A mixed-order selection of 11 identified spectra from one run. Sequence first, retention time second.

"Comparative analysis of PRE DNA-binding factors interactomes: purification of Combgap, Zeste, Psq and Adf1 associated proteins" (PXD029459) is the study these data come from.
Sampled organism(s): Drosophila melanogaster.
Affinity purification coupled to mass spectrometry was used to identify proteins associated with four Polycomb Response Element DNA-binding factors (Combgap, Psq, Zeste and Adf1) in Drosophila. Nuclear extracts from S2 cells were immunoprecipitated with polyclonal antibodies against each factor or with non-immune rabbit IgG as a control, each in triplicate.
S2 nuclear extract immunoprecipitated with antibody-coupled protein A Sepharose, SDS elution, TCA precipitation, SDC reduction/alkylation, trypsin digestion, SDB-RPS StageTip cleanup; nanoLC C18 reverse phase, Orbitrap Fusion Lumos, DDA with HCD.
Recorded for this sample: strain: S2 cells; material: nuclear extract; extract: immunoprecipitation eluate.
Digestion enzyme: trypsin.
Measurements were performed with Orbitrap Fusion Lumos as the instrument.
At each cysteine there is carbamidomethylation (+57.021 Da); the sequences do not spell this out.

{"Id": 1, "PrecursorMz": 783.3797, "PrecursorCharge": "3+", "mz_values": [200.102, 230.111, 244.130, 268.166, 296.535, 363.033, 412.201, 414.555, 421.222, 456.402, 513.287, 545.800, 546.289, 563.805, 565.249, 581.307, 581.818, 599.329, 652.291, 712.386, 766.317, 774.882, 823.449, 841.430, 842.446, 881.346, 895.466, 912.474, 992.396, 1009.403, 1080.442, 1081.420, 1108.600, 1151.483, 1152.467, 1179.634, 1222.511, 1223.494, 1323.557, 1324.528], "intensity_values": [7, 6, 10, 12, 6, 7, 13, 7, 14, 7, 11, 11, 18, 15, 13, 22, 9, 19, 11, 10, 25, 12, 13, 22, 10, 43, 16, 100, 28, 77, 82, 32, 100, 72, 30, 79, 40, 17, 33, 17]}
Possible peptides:
#1 QATQVALEALTAAAQDNSSSDEK - near certain
Marked peaks:
- y5, 565.249
- y7 +NS, 766.317
- y8 +D, 881.346
- y9 +Q, 1009.403
- y10 +A, 1080.442
- y11 +A, 1151.483
- y12 +A, 1222.511
- y13 +T, 1323.557
- b2 +QA, 200.102
- b8, 841.430
- b9 +A, 912.474
- b6-H2O, 581.307
- b11-H2O, 1108.600
- b12-H2O, 1179.634
- int TQ, 230.111
- int TAA, 244.130
RT (min): 55.9

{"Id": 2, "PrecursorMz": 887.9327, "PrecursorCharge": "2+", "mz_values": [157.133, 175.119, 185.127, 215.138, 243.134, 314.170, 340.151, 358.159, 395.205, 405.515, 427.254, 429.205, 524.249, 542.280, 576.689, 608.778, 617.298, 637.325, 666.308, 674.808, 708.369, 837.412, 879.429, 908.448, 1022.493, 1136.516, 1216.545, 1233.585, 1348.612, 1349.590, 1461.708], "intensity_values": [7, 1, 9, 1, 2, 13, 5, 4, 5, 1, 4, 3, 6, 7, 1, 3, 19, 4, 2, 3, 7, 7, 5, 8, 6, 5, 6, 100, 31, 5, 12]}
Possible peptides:
#1 ALELDPNNAEAIEGYR - near certain
Marked peaks:
- y1 +R, 175.119
- y3 +GY, 395.205
- y4 +E, 524.249
- y5 +I, 637.325
- y6 +A, 708.369
- y7 +E, 837.412
- y8 +A, 908.448
- y9 +N, 1022.493
- y10 +N, 1136.516
- y11 +P, 1233.585
- y11++, 617.298
- y12 +D, 1348.612
- y12++, 674.808
- y13 +L, 1461.708
- b2 +AL, 185.127
- b3 +E, 314.170
- b4 +L, 427.254
- b5 +D, 542.280
- y11-NH3, 1216.545
- y11-NH3++, 608.778
- y12-NH3++, 666.308
- a2, 157.133
- parent-NH3++, 879.429
- int LE-CO, 215.138
- int LE, 243.134
- int ELD-H2O, 340.151
- int ELD, 358.159
RT (min): 48.8

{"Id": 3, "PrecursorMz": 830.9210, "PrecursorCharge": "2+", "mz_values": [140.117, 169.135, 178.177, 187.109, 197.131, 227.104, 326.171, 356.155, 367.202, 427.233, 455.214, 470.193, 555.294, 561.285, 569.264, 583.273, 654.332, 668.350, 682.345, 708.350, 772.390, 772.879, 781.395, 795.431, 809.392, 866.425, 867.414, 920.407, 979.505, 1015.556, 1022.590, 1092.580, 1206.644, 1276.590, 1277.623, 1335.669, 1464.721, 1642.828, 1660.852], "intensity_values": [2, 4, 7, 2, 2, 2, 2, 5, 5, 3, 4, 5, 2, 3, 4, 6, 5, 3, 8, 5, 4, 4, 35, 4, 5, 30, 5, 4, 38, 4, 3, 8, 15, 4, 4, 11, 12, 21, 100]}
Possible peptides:
#1 VPEENILGTFGHGYK - near certain
Marked peaks:
- y3 +GYK, 367.202
- y5 +GH, 561.285
- y6 +F, 708.350
- y7 +T, 809.392
- y8 +G, 866.425
- y9 +L, 979.505
- y10 +I, 1092.580
- y11 +N, 1206.644
- y12 +E, 1335.669
- y12++, 668.350
- y13 +E, 1464.721
- y14++ +P, 781.395
- b2 +VP, 197.131
- b3 +E, 326.171
- b4 +E, 455.214
- b5 +N, 569.264
- b6 +I, 682.345
- b7 +L, 795.431
- y14-H2O++, 772.390
- y14-NH3++, 772.879
- b12-NH3, 1277.623
- a2, 169.135
- parent, 1660.852
- int PE, 227.104
- int PEEN, 470.193
- int PEENI, 583.273
RT (min): 49.9

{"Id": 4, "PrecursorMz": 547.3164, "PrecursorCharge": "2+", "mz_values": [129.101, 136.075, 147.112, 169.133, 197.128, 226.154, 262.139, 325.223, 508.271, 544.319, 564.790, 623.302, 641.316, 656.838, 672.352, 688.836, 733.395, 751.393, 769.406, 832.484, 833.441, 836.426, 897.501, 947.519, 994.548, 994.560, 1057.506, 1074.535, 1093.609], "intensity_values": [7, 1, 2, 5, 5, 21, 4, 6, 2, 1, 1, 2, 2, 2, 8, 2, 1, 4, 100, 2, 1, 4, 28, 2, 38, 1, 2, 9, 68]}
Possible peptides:
#1 VPKPPAIEDK - near certain
Marked peaks:
- y1 +K, 147.112
- y2 +D, 262.139
- y6, 672.352
- y7 +P, 769.406
- y8 +K, 897.501
- y9 +P, 994.560
- b2 +VP, 197.128
- b3 +K, 325.223
- b8, 832.484
- b9 +D, 947.519
- y1-H2O, 129.101
- y7-H2O, 751.393
- a2, 169.133
- int PK, 226.154
- int PPAIE, 508.271
- int PPAIED, 623.302
RT (min): 20.5

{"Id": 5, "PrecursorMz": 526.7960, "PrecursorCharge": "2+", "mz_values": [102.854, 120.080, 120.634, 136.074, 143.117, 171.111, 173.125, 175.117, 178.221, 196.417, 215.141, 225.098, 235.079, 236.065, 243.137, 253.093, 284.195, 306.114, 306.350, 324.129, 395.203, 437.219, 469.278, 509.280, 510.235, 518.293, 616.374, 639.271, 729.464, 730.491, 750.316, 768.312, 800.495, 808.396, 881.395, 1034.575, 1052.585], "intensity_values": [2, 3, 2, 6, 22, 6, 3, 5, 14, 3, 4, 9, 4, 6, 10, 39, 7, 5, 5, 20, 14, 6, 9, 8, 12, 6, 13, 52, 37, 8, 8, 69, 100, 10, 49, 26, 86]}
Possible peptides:
#1 DHALNITLR - near certain
Marked peaks:
- y1 +R, 175.117
- y5, 616.374
- y6 +L, 729.464
- y7 +A, 800.495
- y8++ +H, 469.278
- b2 +DH, 253.093
- b3 +A, 324.129
- b4 +L, 437.219
- b2-H2O, 235.079
- b3-H2O, 306.114
- a2, 225.098
- parent-NH3++, 518.293
- parent, 1052.585
RT (min): 32.8

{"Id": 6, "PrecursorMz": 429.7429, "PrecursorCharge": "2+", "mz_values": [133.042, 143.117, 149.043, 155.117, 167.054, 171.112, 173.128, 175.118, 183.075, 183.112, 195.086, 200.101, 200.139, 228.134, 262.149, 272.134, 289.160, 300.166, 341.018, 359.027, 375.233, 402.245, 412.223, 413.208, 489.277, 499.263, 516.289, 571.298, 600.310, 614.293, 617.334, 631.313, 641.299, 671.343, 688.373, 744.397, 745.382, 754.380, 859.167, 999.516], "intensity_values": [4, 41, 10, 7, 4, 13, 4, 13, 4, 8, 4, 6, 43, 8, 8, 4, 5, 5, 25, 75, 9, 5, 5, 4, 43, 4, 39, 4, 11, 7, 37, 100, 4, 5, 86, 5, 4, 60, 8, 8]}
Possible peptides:
#1 GLAQNISR - near certain
Marked peaks:
- y1 +R, 175.118
- y2 +S, 262.149
- y3 +I, 375.233
- y4 +N, 489.277
- y5 +Q, 617.334
- y6 +A, 688.373
- b2 +GL, 171.112
- y5-NH3, 600.310
- y5-H2O++, 300.166
- y6-NH3, 671.343
- a2, 143.117
RT (min): 20.5

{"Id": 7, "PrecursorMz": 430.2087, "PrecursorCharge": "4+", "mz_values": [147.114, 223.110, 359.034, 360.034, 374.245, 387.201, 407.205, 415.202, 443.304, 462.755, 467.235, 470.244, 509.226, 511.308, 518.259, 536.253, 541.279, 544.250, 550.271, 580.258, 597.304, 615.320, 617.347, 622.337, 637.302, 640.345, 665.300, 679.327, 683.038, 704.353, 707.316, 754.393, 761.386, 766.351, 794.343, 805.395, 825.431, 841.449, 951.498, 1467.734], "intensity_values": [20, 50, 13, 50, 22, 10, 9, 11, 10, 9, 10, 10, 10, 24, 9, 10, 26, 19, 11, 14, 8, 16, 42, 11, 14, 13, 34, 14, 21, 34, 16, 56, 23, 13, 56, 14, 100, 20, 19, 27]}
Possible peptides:
#1 SYREEEVANEHGAVK - near certain
Marked peaks:
- y1 +K, 147.114
- y4 +GAV, 374.245
- y5 +H, 511.308
- y6 +E, 640.345
- y7 +N, 754.393
- y8 +A, 825.431
- y9++ +V, 462.755
- y13, 1467.734
- b3 +SYR, 407.205
- b4 +E, 536.253
- b5 +E, 665.300
- b6 +E, 794.343
- y6-H2O, 622.337
- a2, 223.110
- a5, 637.302
- a6, 766.351
RT (min): 16.8

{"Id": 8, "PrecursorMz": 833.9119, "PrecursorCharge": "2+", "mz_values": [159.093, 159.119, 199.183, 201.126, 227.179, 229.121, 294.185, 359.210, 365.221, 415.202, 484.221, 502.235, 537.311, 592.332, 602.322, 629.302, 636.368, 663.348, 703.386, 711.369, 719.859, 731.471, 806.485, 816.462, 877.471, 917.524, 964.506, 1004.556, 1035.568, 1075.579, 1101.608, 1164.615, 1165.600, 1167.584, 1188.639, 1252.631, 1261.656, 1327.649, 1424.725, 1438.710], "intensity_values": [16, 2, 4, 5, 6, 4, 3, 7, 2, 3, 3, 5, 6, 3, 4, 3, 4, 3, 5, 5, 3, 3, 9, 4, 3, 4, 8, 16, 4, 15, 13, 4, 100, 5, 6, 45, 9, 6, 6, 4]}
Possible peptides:
#1 EVWSPDM(+15.99)GLVTAAFK - near certain
Marked peaks:
- y2 +FK, 294.185
- y3 +A, 365.221
- y5 +TA, 537.311
- y6 +V, 636.368
- y8 +GL, 806.485
- y11 +PDM(+15.99), 1165.600
- y12 +S, 1252.631
- y13 +W, 1438.710
- y13++, 719.859
- b2 +EV, 229.121
- b3 +W, 415.202
- b4 +S, 502.235
- y10-CH4SO, 1004.556
- y11-CH4SO, 1101.608
- y12-CH4SO, 1188.639
- b4-H2O, 484.221
- b11-CH4SO, 1167.584
- a2, 201.126
- int PDM(+15.99)GLV, 629.302
- imm(W), 159.093
RT (min): 60.8

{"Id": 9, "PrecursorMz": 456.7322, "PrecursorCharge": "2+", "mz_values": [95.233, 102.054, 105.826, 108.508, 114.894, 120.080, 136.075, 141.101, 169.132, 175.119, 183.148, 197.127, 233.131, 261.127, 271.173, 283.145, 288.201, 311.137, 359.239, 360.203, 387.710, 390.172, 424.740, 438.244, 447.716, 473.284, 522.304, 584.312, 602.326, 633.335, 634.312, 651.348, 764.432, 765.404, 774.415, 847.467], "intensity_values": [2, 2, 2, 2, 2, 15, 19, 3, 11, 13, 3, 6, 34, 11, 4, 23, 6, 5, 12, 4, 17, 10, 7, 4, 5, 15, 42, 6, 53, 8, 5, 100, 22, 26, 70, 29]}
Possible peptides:
#1 FYELGQR - near certain
Marked peaks:
- y1 +R, 175.119
- y3 +GQ, 360.203
- y4 +L, 473.284
- y5 +E, 602.326
- y6 +Y, 765.404
- b2 +FY, 311.137
- y5-H2O, 584.312
- a2, 283.145
- imm(E), 102.054
- imm(F), 120.080
- imm(Y), 136.075
Likely interfering peptide: M(+15.99)LEYALR (2+, m/z 456.24): b2 261.127, y3 359.239, b3 390.172, y4 522.304, y5 651.348, y6 764.432
RT (min): 31.4

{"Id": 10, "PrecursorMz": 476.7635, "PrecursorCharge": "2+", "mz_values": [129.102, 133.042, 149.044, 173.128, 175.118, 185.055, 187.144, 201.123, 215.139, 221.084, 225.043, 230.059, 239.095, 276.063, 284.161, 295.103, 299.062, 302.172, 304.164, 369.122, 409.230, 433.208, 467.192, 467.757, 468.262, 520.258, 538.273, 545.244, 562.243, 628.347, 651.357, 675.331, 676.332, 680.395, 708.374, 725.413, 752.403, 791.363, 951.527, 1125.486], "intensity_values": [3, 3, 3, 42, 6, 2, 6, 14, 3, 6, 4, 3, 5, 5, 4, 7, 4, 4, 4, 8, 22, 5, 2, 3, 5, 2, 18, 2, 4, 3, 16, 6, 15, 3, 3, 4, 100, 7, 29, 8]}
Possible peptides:
#1 TVTIEPHR - near certain
Marked peaks:
- y1 +R, 175.118
- y3 +PH, 409.230
- y4 +E, 538.273
- y5 +I, 651.357
- y6 +T, 752.403
- b2 +TV, 201.123
- b3 +T, 302.172
- y4-H2O, 520.258
- b3-H2O, 284.161
- a2, 173.128
- parent-H2O++, 467.757
- int TI-CO, 187.144
- int TI, 215.139
RT (min): 17.9

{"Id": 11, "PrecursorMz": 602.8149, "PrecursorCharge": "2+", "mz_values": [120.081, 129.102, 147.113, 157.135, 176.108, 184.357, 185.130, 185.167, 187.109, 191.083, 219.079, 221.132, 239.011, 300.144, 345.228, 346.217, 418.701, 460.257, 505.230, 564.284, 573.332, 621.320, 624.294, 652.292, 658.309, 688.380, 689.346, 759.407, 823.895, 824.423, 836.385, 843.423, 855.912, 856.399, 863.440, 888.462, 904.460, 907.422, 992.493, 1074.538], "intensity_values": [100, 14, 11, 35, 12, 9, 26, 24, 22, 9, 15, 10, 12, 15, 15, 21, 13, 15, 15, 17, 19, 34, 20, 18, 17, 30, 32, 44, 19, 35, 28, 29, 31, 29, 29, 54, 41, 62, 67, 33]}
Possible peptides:
#1 ALIAM(+15.99)ALDENK - near certain
Marked peaks:
- y1 +K, 147.113
- y4 +DEN, 505.230
- y6 +AL, 689.346
- y7 +M(+15.99), 836.385
- y7++, 418.701
- y8 +A, 907.422
- b2 +AL, 185.130
- y1-H2O, 129.102
- y8-CH4SO, 843.423
- a2, 157.135
RT (min): 37.4